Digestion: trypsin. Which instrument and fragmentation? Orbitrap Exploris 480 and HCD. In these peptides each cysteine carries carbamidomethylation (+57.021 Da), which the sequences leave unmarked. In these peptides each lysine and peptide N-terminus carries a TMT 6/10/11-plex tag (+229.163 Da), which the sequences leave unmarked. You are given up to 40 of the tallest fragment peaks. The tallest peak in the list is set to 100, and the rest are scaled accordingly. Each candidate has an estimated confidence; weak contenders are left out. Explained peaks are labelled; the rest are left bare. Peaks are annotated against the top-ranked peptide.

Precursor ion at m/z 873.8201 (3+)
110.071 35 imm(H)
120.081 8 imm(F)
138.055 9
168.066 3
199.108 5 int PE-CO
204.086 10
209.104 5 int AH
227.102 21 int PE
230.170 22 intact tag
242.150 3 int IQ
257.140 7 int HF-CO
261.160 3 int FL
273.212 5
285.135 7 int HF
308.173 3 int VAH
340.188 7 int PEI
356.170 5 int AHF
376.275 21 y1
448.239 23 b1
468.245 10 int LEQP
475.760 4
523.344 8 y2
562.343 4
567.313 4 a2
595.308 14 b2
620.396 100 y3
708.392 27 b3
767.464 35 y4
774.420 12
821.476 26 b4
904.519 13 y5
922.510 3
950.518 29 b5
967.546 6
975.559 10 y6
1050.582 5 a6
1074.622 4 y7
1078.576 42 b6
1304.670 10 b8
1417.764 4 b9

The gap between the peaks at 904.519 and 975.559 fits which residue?
A residue mass of 71.037, that of alanine (A), matches the observed gap of 71.040.

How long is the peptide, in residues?
Peptide length = 17 residues.

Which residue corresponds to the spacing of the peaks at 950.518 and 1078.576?
That is a gap of 128.058, so it matches glutamine (Q) (residue mass 128.059).

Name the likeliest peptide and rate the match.
W[+31.9898]FLLEQPEIQVAHFPFK (confidence 90%)

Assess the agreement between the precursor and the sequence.
Against the calculated m/z of 873.8174, the error is +3.1 ppm.